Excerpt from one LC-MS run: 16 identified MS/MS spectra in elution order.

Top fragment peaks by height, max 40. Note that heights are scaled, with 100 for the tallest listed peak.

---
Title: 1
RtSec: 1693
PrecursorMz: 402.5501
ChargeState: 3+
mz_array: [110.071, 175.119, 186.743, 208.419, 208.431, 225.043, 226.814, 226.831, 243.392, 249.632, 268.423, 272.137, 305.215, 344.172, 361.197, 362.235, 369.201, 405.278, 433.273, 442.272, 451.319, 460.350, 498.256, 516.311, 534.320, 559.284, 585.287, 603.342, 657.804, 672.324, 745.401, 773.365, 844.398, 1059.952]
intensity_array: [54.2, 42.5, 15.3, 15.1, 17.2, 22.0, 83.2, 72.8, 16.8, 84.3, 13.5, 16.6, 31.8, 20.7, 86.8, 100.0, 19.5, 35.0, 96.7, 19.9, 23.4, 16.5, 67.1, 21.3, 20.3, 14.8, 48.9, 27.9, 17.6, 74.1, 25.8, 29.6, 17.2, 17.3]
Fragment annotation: 175.119 y1 | 361.197 y2 | 498.256 y3 | 249.632 y3++ | 585.287 y4 | 672.324 y5 | 773.365 y6 | 844.398 y7 | 362.235 b1 | 433.273 b2 | 534.320 b3 | 344.172 y2-NH3 | 516.311 b3-H2O | 603.342 b4-H2O | 405.278 a2 | 110.071 imm(H) | 305.215 whole tag
Best hit: [+304.2071]-GATSSHWR
Confidence in the match: 0.99

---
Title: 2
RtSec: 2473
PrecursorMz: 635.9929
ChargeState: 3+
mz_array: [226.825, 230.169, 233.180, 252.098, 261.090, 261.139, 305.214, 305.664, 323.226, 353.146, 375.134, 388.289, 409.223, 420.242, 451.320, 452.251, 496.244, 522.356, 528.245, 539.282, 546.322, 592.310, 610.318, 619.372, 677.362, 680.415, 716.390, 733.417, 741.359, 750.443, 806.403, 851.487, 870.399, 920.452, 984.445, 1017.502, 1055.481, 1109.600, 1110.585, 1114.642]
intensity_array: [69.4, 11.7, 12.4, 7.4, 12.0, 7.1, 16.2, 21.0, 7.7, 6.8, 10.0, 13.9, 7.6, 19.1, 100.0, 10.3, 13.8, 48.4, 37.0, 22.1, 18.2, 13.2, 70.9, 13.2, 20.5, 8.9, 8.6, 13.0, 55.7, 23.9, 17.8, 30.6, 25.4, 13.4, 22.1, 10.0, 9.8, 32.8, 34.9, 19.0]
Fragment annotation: 451.320 y1 | 522.356 y2 | 750.443 y4 | 851.487 y5 | 452.251 b1 | 539.282 b2 | 610.318 b3 | 741.359 b4 | 870.399 b5 | 984.445 b6 | 1055.481 b7 | 619.372 y3-NH3 | 733.417 y4-NH3 | 546.322 b3-CH4SO | 592.310 b3-H2O | 677.362 b4-CH4SO | 806.403 b5-CH4SO | 920.452 b6-CH4SO | 261.090 internal ME | 375.134 internal MEN | 305.214 whole tag
Best hit: [+304.2071]-M[+15.9949]SAMENATNNAK[+304.2071]
Confidence in the match: 0.99

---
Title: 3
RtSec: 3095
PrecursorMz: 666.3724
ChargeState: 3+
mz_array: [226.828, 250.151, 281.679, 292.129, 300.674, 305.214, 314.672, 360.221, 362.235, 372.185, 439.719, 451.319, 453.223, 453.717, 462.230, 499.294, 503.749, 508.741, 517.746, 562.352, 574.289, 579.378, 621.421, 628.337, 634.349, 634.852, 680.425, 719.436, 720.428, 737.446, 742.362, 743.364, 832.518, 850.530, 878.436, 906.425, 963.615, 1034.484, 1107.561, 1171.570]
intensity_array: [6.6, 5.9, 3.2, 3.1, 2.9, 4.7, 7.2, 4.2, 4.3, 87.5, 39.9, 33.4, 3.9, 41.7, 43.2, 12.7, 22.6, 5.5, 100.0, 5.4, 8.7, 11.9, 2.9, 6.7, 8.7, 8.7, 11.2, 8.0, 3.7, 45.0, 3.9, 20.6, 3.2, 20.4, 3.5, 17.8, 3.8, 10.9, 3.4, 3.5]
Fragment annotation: 451.319 y1 | 579.378 y2 | 680.425 y3 | 737.446 y4 | 850.530 y5 | 963.615 y6 | 362.235 b1 | 499.294 b2 | 250.151 b2++ | 628.337 b3 | 314.672 b3++ | 743.364 b4 | 372.185 b4++ | 906.425 b5 | 453.717 b5++ | 1034.484 b6 | 517.746 b6++ | 574.289 b7++ | 562.352 y2-NH3 | 281.679 y2-NH3++ | 719.436 y4-H2O | 360.221 y4-H2O++ | 832.518 y5-H2O | 508.741 b6-H2O++ | 878.436 a5 | 292.129 internal YQ | 305.214 whole tag
Best hit: [+304.2071]-GHEDYQIIGTQK[+304.2071]
Confidence in the match: 0.99

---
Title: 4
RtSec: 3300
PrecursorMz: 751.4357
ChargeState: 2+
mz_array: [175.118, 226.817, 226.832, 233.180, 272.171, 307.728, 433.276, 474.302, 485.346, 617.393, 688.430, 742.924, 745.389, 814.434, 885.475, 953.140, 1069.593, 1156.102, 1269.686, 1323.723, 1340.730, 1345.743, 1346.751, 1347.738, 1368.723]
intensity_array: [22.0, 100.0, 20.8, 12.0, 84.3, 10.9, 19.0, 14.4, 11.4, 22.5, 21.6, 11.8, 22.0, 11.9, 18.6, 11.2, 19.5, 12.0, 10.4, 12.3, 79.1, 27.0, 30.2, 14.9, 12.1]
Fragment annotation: 175.118 y1 | 474.302 y4 | 814.434 y7 | 885.475 y8 | 1069.593 y10 | 433.276 b1 | 617.393 b3 | 688.430 b4 | 742.924 parent-NH3++
Best hit: [+304.2071]-QALAPNEVSLR
Confidence in the match: 0.99

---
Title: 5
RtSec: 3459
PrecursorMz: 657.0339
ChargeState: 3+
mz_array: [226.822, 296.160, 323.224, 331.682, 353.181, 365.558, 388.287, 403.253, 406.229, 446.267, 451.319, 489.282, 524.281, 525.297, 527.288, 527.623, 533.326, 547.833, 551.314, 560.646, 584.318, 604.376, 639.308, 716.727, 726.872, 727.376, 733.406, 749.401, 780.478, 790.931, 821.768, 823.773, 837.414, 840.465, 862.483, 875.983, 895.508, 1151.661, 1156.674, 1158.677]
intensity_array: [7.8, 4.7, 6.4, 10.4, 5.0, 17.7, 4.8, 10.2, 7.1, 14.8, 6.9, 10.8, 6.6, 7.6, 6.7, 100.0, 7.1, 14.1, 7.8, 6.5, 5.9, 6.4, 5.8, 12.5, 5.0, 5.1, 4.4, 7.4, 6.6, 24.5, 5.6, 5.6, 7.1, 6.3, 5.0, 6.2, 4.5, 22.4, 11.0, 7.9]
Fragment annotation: 525.297 b2 | 331.682 b3++ | 547.833 b4++ | 604.376 b5++ | 790.931 b8++ | 840.465 b9++ | 875.983 b10++
Best hit: [+304.2071]-GYHK[+304.2071]IEEDVAIS
Confidence in the match: 0.99

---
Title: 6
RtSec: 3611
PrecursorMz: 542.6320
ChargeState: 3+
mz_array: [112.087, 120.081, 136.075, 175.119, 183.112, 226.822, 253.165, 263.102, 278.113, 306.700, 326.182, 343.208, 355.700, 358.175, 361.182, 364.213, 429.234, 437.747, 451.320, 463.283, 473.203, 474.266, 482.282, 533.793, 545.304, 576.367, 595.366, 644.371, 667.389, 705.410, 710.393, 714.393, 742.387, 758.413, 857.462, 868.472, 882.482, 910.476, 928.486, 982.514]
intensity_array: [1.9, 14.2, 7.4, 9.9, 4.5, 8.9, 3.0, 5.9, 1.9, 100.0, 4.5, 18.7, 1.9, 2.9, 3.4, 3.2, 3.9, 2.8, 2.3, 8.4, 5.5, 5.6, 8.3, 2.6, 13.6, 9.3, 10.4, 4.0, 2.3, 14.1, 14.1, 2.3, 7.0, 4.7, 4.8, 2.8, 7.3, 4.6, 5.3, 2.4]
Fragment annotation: 175.119 y1 | 361.182 y3 | 474.266 y4 | 545.304 y5 | 644.371 y6 | 758.413 y7 | 463.283 b2 | 576.367 b3 | 705.410 b4 | 868.472 b5 | 982.514 b6 | 112.087 imm(R-NH3) | 136.075 imm(Y)
Best hit: [+304.2071]-GTIEYNVALGER
Confidence in the match: 0.99

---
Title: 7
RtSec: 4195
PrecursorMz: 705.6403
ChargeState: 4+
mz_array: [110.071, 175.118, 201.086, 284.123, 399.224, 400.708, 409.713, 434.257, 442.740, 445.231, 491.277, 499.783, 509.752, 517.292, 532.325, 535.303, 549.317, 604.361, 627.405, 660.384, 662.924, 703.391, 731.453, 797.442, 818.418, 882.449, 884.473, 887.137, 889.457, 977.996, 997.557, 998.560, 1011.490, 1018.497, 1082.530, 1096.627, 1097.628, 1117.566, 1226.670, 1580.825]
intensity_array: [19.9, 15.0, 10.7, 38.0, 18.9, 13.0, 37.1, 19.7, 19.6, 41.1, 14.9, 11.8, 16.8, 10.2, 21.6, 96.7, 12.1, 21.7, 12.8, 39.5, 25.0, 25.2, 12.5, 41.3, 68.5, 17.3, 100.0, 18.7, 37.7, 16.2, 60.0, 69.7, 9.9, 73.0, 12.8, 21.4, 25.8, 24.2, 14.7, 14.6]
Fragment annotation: 627.405 y5++ | 662.924 y6++ | 731.453 y7++ | 491.277 b2 | 604.361 b3 | 882.449 b5 | 1011.490 b6 | 1082.530 b7 | 110.071 imm(H)
Best hit: [+304.2071]-GEIYDEAFEHAQK[+304.2071]LEK[+304.2071]
Confidence in the match: 0.90
Another precursor seems to contribute: [+304.2071]-ETPADAEVISHQLMLR, charge 3, m/z 705.38; its peaks: 175.118 y1 | 532.325 y4 | 535.303 b2 | 660.384 y5 | 703.391 b4 | 797.442 y6 | 818.418 b5 | 884.473 y7 | 889.457 b6 | 997.557 y8 | 1018.497 b7 | 1096.627 y9 | 1117.566 b8

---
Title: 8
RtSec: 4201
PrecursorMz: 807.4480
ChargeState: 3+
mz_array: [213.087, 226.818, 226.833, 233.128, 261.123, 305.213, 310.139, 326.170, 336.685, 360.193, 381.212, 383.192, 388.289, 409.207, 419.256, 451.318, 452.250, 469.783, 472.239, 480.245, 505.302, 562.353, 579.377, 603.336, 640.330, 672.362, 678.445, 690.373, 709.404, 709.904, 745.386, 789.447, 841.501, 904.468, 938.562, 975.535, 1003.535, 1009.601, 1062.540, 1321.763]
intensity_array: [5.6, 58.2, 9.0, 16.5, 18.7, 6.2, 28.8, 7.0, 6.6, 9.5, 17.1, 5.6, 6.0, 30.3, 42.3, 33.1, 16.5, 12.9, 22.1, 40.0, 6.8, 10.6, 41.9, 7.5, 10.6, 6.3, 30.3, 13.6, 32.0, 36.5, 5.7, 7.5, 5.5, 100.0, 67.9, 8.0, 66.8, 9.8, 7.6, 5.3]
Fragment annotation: 451.318 y1 | 579.377 y2 | 678.445 y3 | 841.501 y4 | 938.562 y5 | 469.783 y5++ | 1009.601 y6 | 505.302 y6++ | 709.404 y10++ | 419.256 b1 | 603.336 b3 | 690.373 b4 | 789.447 b5 | 904.468 b6 | 1003.535 b7 | 562.353 y2-NH3 | 672.362 b4-H2O | 975.535 a7 | 213.087 internal PD | 233.128 internal PY-CO | 261.123 internal PY | 310.139 internal PPD | 360.193 internal PYV | 383.192 internal PDVA | 409.207 internal DVPP | 480.245 internal PPDVA | 305.213 whole tag | 709.904 y10++ isotope
Best hit: [+304.2071]-NPSSVDVPPDVAPYVQK[+304.2071]
Confidence in the match: 0.99

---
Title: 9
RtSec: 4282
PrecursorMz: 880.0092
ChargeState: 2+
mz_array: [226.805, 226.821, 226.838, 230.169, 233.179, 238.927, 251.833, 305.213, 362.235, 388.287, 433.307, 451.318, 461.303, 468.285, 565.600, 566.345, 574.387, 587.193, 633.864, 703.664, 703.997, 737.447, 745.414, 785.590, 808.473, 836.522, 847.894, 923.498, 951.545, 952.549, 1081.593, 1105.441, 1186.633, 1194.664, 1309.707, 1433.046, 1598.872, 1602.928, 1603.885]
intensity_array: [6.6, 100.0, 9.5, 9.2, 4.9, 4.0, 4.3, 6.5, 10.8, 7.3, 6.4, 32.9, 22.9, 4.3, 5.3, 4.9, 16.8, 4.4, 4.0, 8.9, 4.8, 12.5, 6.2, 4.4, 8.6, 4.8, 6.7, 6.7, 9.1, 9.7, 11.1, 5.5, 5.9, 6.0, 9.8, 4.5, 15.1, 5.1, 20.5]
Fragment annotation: 451.318 y1 | 566.345 y2 | 808.473 y4 | 923.498 y5 | 362.235 b1 | 461.303 b2 | 574.387 b3 | 737.447 b4 | 836.522 b5 | 951.545 b6 | 433.307 a2 | 305.213 whole tag | 952.549 b6 isotope
Best hit: [+304.2071]-GVIYVDEIDK[+304.2071]
Confidence in the match: 0.99

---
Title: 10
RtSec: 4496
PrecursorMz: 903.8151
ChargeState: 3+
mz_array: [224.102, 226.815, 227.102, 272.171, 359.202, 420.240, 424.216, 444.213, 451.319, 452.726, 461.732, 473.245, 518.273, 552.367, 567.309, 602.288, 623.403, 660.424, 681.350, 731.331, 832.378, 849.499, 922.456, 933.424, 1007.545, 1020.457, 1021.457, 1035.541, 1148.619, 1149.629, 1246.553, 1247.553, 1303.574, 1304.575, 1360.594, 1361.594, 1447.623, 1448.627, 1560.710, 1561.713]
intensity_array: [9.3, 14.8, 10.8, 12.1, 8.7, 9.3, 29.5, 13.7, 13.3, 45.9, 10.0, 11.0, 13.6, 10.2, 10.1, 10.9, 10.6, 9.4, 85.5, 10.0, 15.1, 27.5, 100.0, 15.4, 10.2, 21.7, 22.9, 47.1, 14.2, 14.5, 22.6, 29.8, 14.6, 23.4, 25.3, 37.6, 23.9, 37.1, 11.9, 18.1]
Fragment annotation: 451.319 y1 | 552.367 y2 | 623.403 y3 | 849.499 y5 | 660.424 b3
Best hit: [+304.2071]-IEIQDDGTINIASADPEATK[+304.2071]
Confidence in the match: 0.90
Another precursor seems to contribute: [+304.2071]-DFNPSGIILSGGPESTTEENSPR, charge 3, m/z 903.45; its peaks: 272.171 y2 | 359.202 y3 | 473.245 y4 | 567.309 b2 | 602.288 y5 | 681.350 b3 | 731.331 y6 | 832.378 y7 | 922.456 b6 | 933.424 y8 | 1020.457 y9 | 1035.541 b7 | 1148.619 b8 | 1246.553 y11 | 1303.574 y12 | 1360.594 y13 | 1447.623 y14 | 1560.710 y15

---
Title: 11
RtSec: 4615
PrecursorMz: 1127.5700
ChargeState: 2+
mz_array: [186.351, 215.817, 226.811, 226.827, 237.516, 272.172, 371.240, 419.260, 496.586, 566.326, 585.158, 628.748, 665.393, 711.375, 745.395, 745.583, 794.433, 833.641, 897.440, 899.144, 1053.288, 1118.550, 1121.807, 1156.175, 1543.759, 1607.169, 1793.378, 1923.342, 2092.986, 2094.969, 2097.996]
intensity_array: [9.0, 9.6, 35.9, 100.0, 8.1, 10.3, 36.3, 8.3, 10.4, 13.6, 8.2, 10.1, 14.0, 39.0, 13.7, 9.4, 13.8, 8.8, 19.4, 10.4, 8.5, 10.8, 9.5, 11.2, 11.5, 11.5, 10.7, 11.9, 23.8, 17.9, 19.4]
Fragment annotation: 272.172 y2 | 371.240 y3 | 711.375 y6 | 897.440 y8 | 419.260 b2 | 566.326 b3 | 665.393 b4 | 794.433 b5 | 1543.759 b12 | 1118.550 parent-H2O++
Best hit: [+304.2071]-GGFVESFSLEGEPQDVPR
Confidence in the match: 0.90

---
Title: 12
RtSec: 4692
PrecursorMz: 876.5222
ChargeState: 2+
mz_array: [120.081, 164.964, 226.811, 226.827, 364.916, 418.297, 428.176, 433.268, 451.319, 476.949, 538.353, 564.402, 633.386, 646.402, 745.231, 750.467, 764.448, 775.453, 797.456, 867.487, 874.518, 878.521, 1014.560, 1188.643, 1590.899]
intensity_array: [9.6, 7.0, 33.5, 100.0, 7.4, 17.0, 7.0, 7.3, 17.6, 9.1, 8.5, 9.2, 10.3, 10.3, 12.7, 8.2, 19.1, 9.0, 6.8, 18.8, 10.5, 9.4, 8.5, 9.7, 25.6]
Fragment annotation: 451.319 y1 | 564.402 y2 | 750.467 y4 | 878.521 y5 | 418.297 b1 | 646.402 b3 | 775.453 b4 | 874.518 b5 | 1188.643 b8
Best hit: [+304.2071]-LIDEVQGELK[+304.2071]
Confidence in the match: 0.99
Another precursor seems to contribute: [+304.2071]-QTVYAFLGDGEMDEPESK[+304.2071], charge 3, m/z 875.44; its peaks: 538.353 y2 | 633.386 b3 | 764.448 y4 | 867.487 b5 | 1014.560 b6

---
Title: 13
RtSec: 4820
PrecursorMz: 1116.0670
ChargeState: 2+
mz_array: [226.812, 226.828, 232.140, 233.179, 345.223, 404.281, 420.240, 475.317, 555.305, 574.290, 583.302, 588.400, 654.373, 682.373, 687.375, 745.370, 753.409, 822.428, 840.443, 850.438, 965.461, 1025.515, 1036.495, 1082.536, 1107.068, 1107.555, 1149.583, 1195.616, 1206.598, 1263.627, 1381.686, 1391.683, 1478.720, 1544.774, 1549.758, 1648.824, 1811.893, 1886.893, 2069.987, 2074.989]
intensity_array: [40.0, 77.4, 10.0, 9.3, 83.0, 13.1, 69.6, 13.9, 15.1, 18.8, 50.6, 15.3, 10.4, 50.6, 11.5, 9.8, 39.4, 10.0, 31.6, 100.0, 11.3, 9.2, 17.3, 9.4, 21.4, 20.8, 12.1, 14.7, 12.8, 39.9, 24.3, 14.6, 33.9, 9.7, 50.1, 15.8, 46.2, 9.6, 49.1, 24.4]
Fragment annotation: 232.140 y2 | 345.223 y3 | 574.290 y5 | 687.375 y6 | 850.438 y7 | 965.461 y8 | 1036.495 y9 | 1149.583 y10 | 1206.598 y11 | 1263.627 y12 | 1391.683 y13 | 1478.720 y14 | 1549.758 y15 | 1648.824 y16 | 1811.893 y17 | 420.240 b1 | 583.302 b2 | 682.373 b3 | 753.409 b4 | 840.443 b5 | 1025.515 b7 | 1082.536 b8 | 1195.616 b9 | 1381.686 b11 | 1886.893 b15 | 822.428 b5-H2O | 555.305 a2 | 654.373 a3 | 1107.068 parent-H2O++ | 1107.555 parent-NH3++
Best hit: [+304.2071]-DYVASQGGLADYINDIGR
Confidence in the match: 0.99

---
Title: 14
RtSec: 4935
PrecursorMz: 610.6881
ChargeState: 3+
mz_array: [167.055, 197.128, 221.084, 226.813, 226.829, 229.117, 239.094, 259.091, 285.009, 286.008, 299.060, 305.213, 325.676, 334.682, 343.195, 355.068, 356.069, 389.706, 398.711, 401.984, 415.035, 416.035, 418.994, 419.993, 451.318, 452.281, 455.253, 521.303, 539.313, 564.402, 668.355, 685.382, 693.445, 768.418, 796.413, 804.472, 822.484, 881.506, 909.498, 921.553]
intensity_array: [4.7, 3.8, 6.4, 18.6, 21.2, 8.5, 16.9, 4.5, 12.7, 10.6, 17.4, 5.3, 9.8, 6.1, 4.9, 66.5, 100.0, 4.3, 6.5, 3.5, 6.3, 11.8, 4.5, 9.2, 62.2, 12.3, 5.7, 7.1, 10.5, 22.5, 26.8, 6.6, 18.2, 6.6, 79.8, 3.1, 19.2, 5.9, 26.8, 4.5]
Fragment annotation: 451.318 y1 | 564.402 y2 | 693.445 y3 | 822.484 y4 | 921.553 y5 | 452.281 b1 | 539.313 b2 | 668.355 b3 | 796.413 b4 | 909.498 b5 | 804.472 y4-H2O | 521.303 b2-H2O | 768.418 a4 | 881.506 a5 | 229.117 internal VE | 259.091 internal EE | 305.213 whole tag
Best hit: [+304.2071]-FSEQIVEELK[+304.2071]
Confidence in the match: 0.99

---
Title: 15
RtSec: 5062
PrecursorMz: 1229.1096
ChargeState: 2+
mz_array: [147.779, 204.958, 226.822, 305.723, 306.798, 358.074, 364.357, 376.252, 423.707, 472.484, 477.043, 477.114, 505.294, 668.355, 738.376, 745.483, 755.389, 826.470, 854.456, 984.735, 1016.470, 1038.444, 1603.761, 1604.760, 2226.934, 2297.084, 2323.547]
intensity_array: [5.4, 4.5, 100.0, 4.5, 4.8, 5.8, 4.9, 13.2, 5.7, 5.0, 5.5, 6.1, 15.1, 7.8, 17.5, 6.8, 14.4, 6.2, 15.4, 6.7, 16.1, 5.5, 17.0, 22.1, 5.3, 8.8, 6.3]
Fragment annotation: 738.376 y6 | 1016.470 y8 | 1603.761 y13 | 376.252 b1 | 505.294 b2 | 668.355 b3 | 755.389 b4 | 854.456 b5 | 1604.760 y13 isotope
Best hit: [+304.2071]-AEYSVPIVYDYDTSVFER
Confidence in the match: 0.90

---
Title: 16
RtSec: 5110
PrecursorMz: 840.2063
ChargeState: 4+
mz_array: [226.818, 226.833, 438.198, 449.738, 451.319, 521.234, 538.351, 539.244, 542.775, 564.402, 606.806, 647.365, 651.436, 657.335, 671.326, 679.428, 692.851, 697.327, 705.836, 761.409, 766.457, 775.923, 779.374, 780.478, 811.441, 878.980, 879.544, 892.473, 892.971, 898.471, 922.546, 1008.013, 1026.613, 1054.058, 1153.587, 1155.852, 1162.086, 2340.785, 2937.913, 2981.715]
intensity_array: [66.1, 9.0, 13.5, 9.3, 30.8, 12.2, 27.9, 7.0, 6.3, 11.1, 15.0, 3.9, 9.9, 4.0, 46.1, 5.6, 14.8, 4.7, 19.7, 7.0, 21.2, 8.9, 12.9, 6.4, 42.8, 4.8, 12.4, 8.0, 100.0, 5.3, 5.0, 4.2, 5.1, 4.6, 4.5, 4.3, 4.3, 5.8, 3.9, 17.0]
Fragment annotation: 451.319 y1 | 538.351 y2 | 651.436 y3 | 780.478 y4 | 922.546 y6 | 775.923 b10++ | 811.441 b11++ | 892.971 b12++ | 1054.058 b15++ | 1162.086 b17++ | 1153.587 b17-NH3++ | 438.198 internal PPQD | 539.244 internal PPQDT
Best hit: [+304.2071]-FIEEVRTEELAYPPQDTLAAELSK[+304.2071]
Confidence in the match: 0.90

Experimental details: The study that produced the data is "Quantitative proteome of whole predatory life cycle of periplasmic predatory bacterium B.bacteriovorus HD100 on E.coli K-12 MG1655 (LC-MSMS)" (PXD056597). The sample derives from Bdellovibrio bacteriovorus HD100. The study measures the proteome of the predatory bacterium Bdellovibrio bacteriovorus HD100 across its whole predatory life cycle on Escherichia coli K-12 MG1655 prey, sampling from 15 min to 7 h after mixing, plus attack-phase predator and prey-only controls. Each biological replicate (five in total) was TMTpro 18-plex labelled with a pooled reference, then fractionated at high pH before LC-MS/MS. Proteins were proteolysed with trypsin. Spectra were acquired on Orbitrap Fusion Lumos.